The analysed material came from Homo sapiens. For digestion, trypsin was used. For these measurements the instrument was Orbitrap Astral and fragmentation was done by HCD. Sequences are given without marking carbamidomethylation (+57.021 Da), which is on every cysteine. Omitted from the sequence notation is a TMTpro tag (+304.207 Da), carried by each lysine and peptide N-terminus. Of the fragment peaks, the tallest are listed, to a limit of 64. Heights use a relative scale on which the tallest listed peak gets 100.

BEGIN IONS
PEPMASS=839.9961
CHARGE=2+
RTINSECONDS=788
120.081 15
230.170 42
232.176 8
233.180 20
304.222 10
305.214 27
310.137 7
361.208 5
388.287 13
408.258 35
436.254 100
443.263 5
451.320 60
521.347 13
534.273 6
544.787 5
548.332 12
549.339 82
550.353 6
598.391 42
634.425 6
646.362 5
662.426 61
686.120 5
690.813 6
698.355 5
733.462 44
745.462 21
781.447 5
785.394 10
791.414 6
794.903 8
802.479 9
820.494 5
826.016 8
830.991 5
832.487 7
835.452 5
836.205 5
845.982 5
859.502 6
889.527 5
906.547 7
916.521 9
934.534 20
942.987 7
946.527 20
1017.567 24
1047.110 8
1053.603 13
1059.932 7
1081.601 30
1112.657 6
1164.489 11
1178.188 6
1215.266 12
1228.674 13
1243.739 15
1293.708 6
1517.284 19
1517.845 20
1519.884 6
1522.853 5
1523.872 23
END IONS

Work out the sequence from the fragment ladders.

The precursor appears at m/z 839.9961 with charge 2+; its neutral mass is 1677.978 Da.

The y series goes from the C-terminus, and its starting value is water plus a proton (19.018):
y1 451.320: +432.302 = K(+304.21)
y2 598.391: +147.071 = F
y3 745.462: +147.071 = F
y4 859.502: +114.040 = N
y5 946.527: +87.025 = S
y6 1017.567: +71.040 = A
y8 1243.739: +226.172 = perhaps L/I + L/I
From the last y ion to the whole peptide (MH+): 435.25 = M with the terminal +304.21

b ions: N-terminus first, starting mass one proton (1.007):
b1 436.254: +435.247 = M with the terminal +304.21
b2 549.339: +113.085 = L/I
b3 662.426: +113.087 = L/I
b4 733.462: +71.036 = A
b5 820.494: +87.032 = S
b6 934.534: +114.040 = N
b7 1081.601: +147.067 = F
b8 1228.674: +147.073 = F
From the last b ion up to MH+ less water: 432.30 = K(+304.21)

So the match is MILASNFFK, and its mass works out to 1677.977 Da. These steps cannot tell L from I.

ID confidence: very strong, 99%
Annotation:
  451.320 y1
  598.391 y2
  745.462 y3
  859.502 y4
  946.527 y5
  1017.567 y6
  1243.739 y8
  436.254 b1
  549.339 b2
  662.426 b3
  733.462 b4
  820.494 b5
  934.534 b6
  1081.601 b7
  1228.674 b8
  1112.657 y7-H2O
  802.479 b5-H2O
  916.521 b6-H2O
  408.258 a1
  521.347 a2
  634.425 a3
  906.547 a6
  1053.603 a7
  830.991 precursor-H2O(2+)
  120.081 imm F
  305.214 intact tag